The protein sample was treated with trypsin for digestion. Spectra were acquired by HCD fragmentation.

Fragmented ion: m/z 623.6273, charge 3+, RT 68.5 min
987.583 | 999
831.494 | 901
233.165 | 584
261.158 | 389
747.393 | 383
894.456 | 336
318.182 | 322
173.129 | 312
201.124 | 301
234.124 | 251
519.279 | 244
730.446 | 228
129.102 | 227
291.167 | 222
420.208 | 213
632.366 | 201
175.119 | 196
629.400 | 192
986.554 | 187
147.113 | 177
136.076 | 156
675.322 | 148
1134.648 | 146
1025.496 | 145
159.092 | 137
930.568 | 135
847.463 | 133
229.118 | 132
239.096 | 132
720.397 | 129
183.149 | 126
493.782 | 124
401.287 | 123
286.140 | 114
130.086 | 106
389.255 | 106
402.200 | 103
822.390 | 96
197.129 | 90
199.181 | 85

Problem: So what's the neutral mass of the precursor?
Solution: Taking the proton mass 1.00728 off the m/z and then multiplying by 3 gives 1867.860 Da.

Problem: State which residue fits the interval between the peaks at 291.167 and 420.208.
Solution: The two peaks differ by 129.041; this matches glutamate (E), residue mass 129.043.

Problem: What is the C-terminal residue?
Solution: Lysine, symbol K.

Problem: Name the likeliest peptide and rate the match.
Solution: SLGDNEEVMFDIVEGSK (prob. 99%)

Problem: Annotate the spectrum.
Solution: 747.393 y7+ | 894.456 y8+ | 173.129 a2+ | 201.124 b2+ | 519.279 y5+ | 129.102 y1-H2O+ | 291.167 y3+ | 420.208 y4+ | 632.366 y6+ | 147.113 y1+ | 1025.496 y9+ | 286.140 int LGD | 130.086 y1-NH3+ | 402.200 y4-H2O+